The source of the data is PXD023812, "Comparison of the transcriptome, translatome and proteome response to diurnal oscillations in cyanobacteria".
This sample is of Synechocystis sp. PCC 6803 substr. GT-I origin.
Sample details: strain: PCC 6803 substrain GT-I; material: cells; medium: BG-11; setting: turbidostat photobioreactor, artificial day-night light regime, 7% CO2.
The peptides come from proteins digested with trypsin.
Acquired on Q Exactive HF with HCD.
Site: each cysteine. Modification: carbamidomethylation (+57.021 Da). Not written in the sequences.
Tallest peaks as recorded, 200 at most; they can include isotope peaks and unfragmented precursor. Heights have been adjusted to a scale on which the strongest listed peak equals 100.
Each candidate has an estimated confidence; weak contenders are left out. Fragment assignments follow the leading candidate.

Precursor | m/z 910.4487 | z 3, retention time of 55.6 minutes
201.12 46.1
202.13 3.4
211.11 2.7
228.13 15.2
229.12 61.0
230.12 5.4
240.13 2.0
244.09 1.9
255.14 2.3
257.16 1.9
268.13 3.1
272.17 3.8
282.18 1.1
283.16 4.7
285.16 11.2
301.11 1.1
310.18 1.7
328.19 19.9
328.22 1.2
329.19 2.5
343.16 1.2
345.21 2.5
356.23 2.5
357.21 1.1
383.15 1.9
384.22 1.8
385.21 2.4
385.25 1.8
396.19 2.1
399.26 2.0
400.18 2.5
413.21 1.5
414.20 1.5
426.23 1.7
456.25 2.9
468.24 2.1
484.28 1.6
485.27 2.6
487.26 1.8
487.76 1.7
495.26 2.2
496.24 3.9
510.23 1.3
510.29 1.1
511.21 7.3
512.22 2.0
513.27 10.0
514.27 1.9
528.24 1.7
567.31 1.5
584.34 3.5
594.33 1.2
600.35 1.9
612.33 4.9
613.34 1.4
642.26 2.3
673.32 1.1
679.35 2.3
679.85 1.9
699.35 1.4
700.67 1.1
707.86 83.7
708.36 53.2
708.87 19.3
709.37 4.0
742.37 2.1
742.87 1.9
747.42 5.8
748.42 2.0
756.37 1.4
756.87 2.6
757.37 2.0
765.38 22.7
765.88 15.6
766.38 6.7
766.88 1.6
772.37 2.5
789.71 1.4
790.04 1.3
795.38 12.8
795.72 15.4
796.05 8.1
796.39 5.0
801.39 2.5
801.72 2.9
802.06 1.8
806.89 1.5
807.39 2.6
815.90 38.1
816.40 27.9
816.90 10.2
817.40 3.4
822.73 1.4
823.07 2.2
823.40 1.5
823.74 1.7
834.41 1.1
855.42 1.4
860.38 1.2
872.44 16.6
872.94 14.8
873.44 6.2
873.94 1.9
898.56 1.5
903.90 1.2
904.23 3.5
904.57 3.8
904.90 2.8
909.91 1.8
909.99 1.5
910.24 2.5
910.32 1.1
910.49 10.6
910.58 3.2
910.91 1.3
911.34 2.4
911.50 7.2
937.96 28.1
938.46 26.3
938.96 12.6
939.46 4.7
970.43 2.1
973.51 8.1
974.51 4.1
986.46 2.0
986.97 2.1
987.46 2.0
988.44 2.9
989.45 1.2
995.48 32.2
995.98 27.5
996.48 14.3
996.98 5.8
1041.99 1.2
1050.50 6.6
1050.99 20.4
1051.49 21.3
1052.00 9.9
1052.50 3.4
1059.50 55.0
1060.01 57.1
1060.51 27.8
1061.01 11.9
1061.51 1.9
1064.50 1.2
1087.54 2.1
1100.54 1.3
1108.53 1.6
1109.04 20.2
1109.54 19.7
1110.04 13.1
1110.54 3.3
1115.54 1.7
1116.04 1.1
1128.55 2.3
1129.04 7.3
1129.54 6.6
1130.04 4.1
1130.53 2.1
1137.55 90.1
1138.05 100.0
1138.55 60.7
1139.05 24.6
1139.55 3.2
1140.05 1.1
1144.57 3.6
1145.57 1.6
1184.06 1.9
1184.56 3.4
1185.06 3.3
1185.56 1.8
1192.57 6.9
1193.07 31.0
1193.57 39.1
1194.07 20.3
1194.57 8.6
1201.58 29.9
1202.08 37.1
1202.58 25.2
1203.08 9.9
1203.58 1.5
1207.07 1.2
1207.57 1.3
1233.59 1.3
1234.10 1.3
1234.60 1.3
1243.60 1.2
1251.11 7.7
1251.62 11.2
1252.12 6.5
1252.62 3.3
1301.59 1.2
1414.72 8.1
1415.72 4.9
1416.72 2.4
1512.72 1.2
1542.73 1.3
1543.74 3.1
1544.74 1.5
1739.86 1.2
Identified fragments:
m/z 201.12: a2
m/z 202.13: a2 13C
m/z 211.11: b2-H2O
m/z 228.13: internal VQ
m/z 229.12: b2
m/z 230.12: b2 13C
m/z 244.09: internal QD
m/z 255.14: y2-NH3
m/z 272.17: y2
m/z 285.16: internal VQG
m/z 310.18: b3-H2O
m/z 328.19: b3
m/z 329.19: b3 13C
m/z 343.16: internal VQD
m/z 384.22: internal VQGV
m/z 385.25: y3
m/z 400.18: internal GVQD
m/z 413.21: internal QGVQ
m/z 426.23: internal TNLP
m/z 456.25: b4
m/z 485.27: a5
m/z 487.26: y8²⁺
m/z 487.76: y8²⁺ 13C
m/z 495.26: b5-H2O
m/z 496.24: b5-NH3
m/z 513.27: b5
m/z 514.27: b5 13C
m/z 584.34: a6
m/z 594.33: b6-H2O
m/z 600.35: y5
m/z 612.33: b6
m/z 613.34: b6 13C
m/z 679.35: y12²⁺
m/z 699.35: y13-NH3²⁺
m/z 707.86: y13²⁺
m/z 708.36: y13²⁺ 13C
m/z 708.87: y13²⁺ 13C2
m/z 709.37: y13²⁺ 13C3
m/z 747.42: y6
m/z 748.42: y6 13C
m/z 756.37: y14-H2O²⁺
m/z 756.87: y14-NH3²⁺
m/z 757.37: y14-NH3²⁺ 13C
m/z 765.38: y14²⁺
m/z 765.88: y14²⁺ 13C
m/z 766.38: y14²⁺ 13C2
m/z 766.88: y14²⁺ 13C3
m/z 801.39: y22³⁺
m/z 801.72: y22³⁺ 13C
m/z 802.06: y22³⁺ 13C2
m/z 806.89: y15-H2O²⁺
m/z 807.39: y15-NH3²⁺
m/z 815.90: y15²⁺
m/z 816.40: y15²⁺ 13C
m/z 816.90: y15²⁺ 13C2
m/z 817.40: y15²⁺ 13C3
m/z 834.41: y23³⁺
m/z 855.42: b8
m/z 872.44: y16²⁺
m/z 872.94: y16²⁺ 13C
m/z 873.44: y16²⁺ 13C2
m/z 873.94: y16²⁺ 13C3
m/z 937.96: y17²⁺
m/z 938.46: y17²⁺ 13C
m/z 938.96: y17²⁺ 13C2
m/z 939.46: y17²⁺ 13C3
m/z 973.51: y8
m/z 974.51: y8 13C
m/z 986.46: b9
m/z 987.46: b9 13C
m/z 995.48: y18²⁺
m/z 995.98: y18²⁺ 13C
m/z 996.48: y18²⁺ 13C2
m/z 996.98: y18²⁺ 13C3
m/z 1050.50: y19-H2O²⁺
m/z 1050.99: y19-NH3²⁺
m/z 1051.49: y19-NH3²⁺ 13C
m/z 1052.00: y19-NH3²⁺ 13C2
m/z 1052.50: y19-NH3²⁺ 13C3
m/z 1059.50: y19²⁺
m/z 1060.01: y19²⁺ 13C
m/z 1060.51: y19²⁺ 13C2
m/z 1061.01: y19²⁺ 13C3
m/z 1087.54: y9
m/z 1109.04: y20²⁺
m/z 1109.54: y20²⁺ 13C
m/z 1110.04: y20²⁺ 13C2
m/z 1110.54: y20²⁺ 13C3
m/z 1128.55: y21-H2O²⁺
m/z 1129.04: y21-NH3²⁺
m/z 1129.54: y21-NH3²⁺ 13C
m/z 1130.04: y21-NH3²⁺ 13C2
m/z 1130.53: y21-NH3²⁺ 13C3
m/z 1137.55: y21²⁺
m/z 1138.05: y21²⁺ 13C
m/z 1138.55: y21²⁺ 13C2
m/z 1139.05: y21²⁺ 13C3
m/z 1144.57: y10
m/z 1145.57: y10 13C
m/z 1192.57: y22-H2O²⁺
m/z 1193.07: y22-NH3²⁺
m/z 1193.57: y22-NH3²⁺ 13C
m/z 1194.07: y22-NH3²⁺ 13C2
m/z 1194.57: y22-NH3²⁺ 13C3
m/z 1201.58: y22²⁺
m/z 1202.08: y22²⁺ 13C
m/z 1202.58: y22²⁺ 13C2
m/z 1203.08: y22²⁺ 13C3
m/z 1251.11: y23²⁺
m/z 1251.62: y23²⁺ 13C
m/z 1252.12: y23²⁺ 13C2
m/z 1252.62: y23²⁺ 13C3
m/z 1414.72: y13
m/z 1415.72: y13 13C
m/z 1416.72: y13 13C2
m/z 1512.72: y14-NH3
Best candidate: DLVQGVQDMITN[Deamidated]GGRGNPEFTNLPR
Confidence: 99%
Mods: deamidation on N12
Theoretical neutral mass: 2728.3239 Da
Bond coverage: 19 of 24
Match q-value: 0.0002
Protein: Ferredoxin--nitrite reductase (nirA, Q55366)
Residues: 149-173
Measured neutral mass: 2728.324 Da
Stretches of unproven order: D1-L2, G14-R15, P18-E19, T21-N22, P24-R25